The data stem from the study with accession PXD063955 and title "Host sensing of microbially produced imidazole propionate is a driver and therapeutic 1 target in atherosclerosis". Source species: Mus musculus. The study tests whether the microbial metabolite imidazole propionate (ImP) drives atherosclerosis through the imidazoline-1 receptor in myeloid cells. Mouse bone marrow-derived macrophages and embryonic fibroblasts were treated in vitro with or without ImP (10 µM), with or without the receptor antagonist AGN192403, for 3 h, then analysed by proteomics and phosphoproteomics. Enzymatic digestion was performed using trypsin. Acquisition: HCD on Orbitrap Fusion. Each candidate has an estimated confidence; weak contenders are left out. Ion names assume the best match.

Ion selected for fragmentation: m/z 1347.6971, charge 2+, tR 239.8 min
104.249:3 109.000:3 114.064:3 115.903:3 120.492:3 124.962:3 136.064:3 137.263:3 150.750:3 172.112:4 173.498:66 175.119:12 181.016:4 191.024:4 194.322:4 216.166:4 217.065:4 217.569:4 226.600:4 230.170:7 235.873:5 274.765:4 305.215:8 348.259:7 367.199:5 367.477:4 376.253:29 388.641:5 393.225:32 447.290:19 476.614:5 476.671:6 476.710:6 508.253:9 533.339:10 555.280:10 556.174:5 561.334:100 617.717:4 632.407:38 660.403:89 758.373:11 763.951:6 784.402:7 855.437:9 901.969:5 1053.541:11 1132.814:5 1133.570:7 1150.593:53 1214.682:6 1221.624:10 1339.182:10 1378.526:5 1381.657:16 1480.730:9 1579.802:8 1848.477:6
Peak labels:
y1 +R	175.119
y3 +FA	393.225
y4 +D	508.253
y6 +YI	784.402
y7 +A	855.437
y9 +PT	1053.541
y10 +P	1150.593
y11 +A	1221.624
y12 +C[Carbamidomethyl]	1381.657
y13 +V	1480.730
y14 +V	1579.802
b1 +[TMTpro]-A	376.253
b2 +A	447.290
b3 +N	561.334
b4 +V	660.403
b10	1214.682
y10-NH3	1133.570
a1	348.259
a3	533.339
a4	632.407
precursor-NH3(2+)	1339.182
internal APPT	367.199
internal PAGTEV	555.280
whole tag	305.215
Call: [TMTpro]-AANVPAGTEVVC[Carbamidomethyl]APPTAYIDFAR
Reliability: secure
Chemical formula: C114[13C]7H189N29[15N]2O36S
Precursor mass error: -0.4 ppm
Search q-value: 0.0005
Protein: Triosephosphate isomerase (Tpi1, P17751)
Protein positions: 31-53
Species: Mus musculus
Neutral mass: 2693.380 Da
Residues whose order the peaks leave open: P5-E9, P15-T16, Y18-I19, F21-A22